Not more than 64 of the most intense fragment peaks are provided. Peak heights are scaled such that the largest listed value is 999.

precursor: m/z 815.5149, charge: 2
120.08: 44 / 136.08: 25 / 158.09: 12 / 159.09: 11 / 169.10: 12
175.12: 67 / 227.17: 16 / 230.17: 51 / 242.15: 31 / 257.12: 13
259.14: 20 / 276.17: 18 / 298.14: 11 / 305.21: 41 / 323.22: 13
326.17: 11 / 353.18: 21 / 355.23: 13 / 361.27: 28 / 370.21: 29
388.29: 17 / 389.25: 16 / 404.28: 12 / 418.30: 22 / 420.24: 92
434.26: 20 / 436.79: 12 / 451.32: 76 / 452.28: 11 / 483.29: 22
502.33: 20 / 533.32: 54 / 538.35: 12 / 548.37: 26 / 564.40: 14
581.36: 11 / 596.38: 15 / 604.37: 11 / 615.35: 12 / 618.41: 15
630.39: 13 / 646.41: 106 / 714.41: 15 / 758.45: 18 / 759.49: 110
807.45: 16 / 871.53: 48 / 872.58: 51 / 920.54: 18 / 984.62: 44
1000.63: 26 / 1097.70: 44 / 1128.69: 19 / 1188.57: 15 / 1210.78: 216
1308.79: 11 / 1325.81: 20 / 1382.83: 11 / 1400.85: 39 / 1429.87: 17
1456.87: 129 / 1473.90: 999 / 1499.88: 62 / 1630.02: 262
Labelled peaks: 175.12 y1 +R, 276.17 y2 +T, 389.25 y3 +L, 502.33 y4 +L, 630.39 y5 +Q, 758.45 y6 +Q, 871.53 y7 +L, 984.62 y8 +I, 1097.70 y9 +L, 1210.78 y10 +L, 420.24 b1 +[TMTpro]-D, 533.32 b2 +L, 646.41 b3 +L, 759.49 b4 +I, 872.58 b5 +L, 1000.63 b6 +Q, 1128.69 b7 +Q, 158.09 y1-NH3, 259.14 y2-NH3, 618.41 a3, 1630.02 prec, 355.23 internal ILQ, 370.21 internal LQQ, 483.29 internal ILQQ, 305.21 whole tag
Peptide matches:
#1 [TMTpro]-DLLILQQLLTR (99%)
Chemical formula: C68[13C]7H133N17[15N]2O20 | Calculated mass: 1629.0150 Da | Intensity explained: 42% | Cleavages seen: 10 of 10 | Protein: Nuclear pore complex protein Nup160 (Nup160, Q9Z0W3) | Location: 699-709 | Observed mass: 1629.015 Da | Order not fixed by the main ion series: none

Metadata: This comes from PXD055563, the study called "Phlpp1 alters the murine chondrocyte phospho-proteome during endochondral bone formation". Taxonomy: Mus musculus. Sample conditions: material: chondrocytes; extract: total protein (unenriched); fraction: 10. Proteins were digested with trypsin. Tandem mass spectra were obtained on Orbitrap Fusion Lumos.